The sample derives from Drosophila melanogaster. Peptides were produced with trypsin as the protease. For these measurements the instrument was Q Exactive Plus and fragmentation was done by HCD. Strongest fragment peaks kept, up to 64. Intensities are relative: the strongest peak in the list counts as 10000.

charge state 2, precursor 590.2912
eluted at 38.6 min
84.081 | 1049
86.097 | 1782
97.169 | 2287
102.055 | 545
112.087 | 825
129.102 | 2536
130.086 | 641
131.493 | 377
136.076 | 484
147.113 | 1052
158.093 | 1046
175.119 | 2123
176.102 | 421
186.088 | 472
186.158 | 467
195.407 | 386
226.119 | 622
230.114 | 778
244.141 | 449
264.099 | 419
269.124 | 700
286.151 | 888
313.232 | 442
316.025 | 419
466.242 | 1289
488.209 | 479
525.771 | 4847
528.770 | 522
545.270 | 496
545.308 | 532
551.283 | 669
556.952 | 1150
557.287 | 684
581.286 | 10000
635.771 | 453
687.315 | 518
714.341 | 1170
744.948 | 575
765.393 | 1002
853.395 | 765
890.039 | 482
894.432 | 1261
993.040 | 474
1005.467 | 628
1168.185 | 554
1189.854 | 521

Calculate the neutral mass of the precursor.
From (m/z − 1.00728) × 2 we get 1178.568 Da.

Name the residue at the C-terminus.
R = arginine.

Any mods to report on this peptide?
No, nothing to report.

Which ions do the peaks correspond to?
86.10: immonium L/I
102.06: a1+
112.09: immonium R-NH3
136.08: immonium Y
158.09: y1-NH3+
175.12: y1+
269.12: b2-NH3+
286.15: b2+
466.24: y3+
525.77: y8++
581.29: prec-H2O++
714.34: b6+
765.39: y6+
894.43: y7+
1005.47: b8+

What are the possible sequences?
EREGLEYQR [secure]

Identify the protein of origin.
Brahma associated protein 155 kDa (mor, Q9VF03), residues 1004 to 1012.

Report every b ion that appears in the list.
b2, b6 and b8.

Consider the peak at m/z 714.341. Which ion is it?
The peak at m/z 714.341 is b6+: the first 6 residues (EREGLE), charge 1+.

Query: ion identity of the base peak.
You are looking at prec-H2O++ at m/z 581.286, which corresponds to the whole peptide after loss of water.